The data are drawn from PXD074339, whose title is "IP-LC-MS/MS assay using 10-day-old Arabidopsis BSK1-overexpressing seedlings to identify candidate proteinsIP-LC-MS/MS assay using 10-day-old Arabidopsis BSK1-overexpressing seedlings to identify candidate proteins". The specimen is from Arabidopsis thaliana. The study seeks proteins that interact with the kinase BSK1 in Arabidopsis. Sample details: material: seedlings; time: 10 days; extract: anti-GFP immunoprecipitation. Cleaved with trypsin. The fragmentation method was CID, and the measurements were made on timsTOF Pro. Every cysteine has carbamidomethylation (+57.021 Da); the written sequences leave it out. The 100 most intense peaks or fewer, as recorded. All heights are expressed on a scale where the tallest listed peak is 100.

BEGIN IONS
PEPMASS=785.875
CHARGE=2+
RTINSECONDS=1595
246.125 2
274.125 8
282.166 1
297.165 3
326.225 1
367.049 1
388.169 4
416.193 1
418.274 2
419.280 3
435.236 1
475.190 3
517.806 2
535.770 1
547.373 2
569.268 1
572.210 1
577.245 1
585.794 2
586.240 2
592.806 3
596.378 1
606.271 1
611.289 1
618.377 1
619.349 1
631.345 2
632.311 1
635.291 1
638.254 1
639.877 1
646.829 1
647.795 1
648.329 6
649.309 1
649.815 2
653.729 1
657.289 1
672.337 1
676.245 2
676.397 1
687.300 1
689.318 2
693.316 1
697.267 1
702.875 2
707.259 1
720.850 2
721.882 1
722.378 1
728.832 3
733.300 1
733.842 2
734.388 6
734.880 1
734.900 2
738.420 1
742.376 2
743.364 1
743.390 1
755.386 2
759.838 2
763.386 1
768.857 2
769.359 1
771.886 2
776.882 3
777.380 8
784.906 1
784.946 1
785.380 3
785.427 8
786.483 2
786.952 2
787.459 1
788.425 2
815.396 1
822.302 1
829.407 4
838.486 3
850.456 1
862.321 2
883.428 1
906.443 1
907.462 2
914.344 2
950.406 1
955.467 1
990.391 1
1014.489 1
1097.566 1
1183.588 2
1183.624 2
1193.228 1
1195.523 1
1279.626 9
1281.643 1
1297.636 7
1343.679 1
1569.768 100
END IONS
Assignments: 418.27: y4, 838.49: y7, 1183.59: y10, 1297.64: y11, 649.31: y11(2+), 274.13: b2, 388.17: b3, 475.19: b4, 862.32: b7, 577.25: b9(2+), 1279.63: y11-18, 733.84: y12-17(2+), 246.13: a2, 776.88: precursor-18(2+)
Top hit: SWNSEEEYKSALK (strong, 90%)
Modifications: none; Calculated monoisotopic mass: 1569.7311 Da; Matched intensity: 16%; Bond coverage: 6 of 12; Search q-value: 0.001; Measured neutral mass: 1569.735 Da; Residues whose order the peaks leave open: S1-W2, Y8-K9, S10-K13